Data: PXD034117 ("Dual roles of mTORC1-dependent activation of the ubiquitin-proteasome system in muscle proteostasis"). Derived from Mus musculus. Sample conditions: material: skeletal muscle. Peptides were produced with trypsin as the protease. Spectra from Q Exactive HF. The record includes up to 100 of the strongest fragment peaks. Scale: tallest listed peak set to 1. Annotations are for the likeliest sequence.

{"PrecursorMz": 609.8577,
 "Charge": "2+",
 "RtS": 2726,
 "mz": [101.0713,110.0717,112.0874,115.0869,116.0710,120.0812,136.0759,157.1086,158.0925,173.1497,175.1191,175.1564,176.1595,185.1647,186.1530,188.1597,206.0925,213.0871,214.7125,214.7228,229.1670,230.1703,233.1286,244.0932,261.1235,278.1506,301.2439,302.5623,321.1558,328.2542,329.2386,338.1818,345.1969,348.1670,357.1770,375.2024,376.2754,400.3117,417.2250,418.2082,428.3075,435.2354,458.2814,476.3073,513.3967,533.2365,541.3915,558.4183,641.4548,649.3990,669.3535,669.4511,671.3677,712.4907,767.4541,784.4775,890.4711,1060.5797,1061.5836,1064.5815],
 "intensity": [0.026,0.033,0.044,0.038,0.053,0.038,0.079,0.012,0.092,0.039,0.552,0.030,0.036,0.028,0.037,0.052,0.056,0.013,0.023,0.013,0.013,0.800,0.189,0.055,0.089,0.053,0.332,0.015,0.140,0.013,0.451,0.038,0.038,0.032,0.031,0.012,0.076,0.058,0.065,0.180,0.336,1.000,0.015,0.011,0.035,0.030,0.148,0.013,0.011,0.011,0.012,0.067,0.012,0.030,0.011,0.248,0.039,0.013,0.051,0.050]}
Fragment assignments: y1 +R 175.1191; y2 +Y 338.1818; y3 +P 435.2354; y7 890.4711; b1 +[TMT6plex]-V 329.2386; b2 +V 428.3075; b3 +I 541.3915; b4 +Q 669.4511; b5 +D 784.4775; y1-H2O 157.1086; y1-NH3 158.0925; y2-NH3 321.1558; y3-H2O 417.2250; y3-NH3 418.2082; y4-NH3 533.2365; b5-NH3 767.4541; a1 301.2439; a2 400.3117; a3 513.3967; a4 641.4548; internal DP 213.0871; internal PY-CO 233.1286; internal QD 244.0932; internal PY 261.1235; internal IQD 357.1770; imm Q 101.0713; imm R-NH3 112.0874; imm Y 136.0759; cleaved tag 230.1703
Peptide call: [TMT6plex]-VVIQDPYR
How sure: 99%
Modifications: a TMT 6/10/11-plex tag on the N-terminus; Calculated monoisotopic mass: 1217.6971 Da; Mass error: +3.1 ppm; Intensity explained: 85%; Bond coverage: 7 of 7; Species: Mus musculus; Measured neutral mass: 1217.701 Da; Order taken from the database: none